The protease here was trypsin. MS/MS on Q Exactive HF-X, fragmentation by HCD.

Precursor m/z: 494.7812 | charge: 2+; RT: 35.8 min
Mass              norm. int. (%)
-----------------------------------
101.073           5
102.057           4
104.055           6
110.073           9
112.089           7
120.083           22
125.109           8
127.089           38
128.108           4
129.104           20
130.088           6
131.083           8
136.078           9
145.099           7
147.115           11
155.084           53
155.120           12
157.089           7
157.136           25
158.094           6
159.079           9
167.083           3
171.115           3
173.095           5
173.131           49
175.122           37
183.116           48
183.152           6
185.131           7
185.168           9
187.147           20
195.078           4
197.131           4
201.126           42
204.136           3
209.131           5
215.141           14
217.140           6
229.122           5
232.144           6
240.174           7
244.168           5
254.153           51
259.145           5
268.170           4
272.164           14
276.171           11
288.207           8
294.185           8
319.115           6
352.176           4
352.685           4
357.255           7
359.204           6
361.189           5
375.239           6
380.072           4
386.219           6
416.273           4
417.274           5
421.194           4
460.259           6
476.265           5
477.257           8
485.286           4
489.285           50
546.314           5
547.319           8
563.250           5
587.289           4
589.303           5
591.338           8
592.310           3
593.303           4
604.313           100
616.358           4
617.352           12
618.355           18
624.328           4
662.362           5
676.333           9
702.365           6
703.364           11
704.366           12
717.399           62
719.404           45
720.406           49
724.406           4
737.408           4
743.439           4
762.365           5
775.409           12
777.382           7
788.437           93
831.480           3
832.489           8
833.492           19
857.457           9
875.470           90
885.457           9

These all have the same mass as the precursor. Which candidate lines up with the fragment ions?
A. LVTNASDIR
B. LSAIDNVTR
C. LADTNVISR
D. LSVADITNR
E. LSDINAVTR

It's B: LSAIDNVTR.

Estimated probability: 99%
Peak labels: {"y1": 175.12, "y2": 276.17, "y3": 375.24, "y4": 489.29, "y5": 604.31, "y6": 717.40, "y6²⁺": 359.20, "y7": 788.44, "y8": 875.47, "b2": 201.13, "b3": 272.16, "y1-NH3": 158.09, "y2-NH3": 259.15, "y5-NH3": 587.29, "y8-H2O": 857.46, "b2-H2O": 183.12, "b3-H2O": 254.15, "a2": 173.13, "a3": 244.17, "internal-SA-CO": 131.08, "internal-AI-CO": 157.14, "internal-SA": 159.08, "internal-AI": 185.13, "internal-ID": 229.12, "imm. R-NH3": 112.09}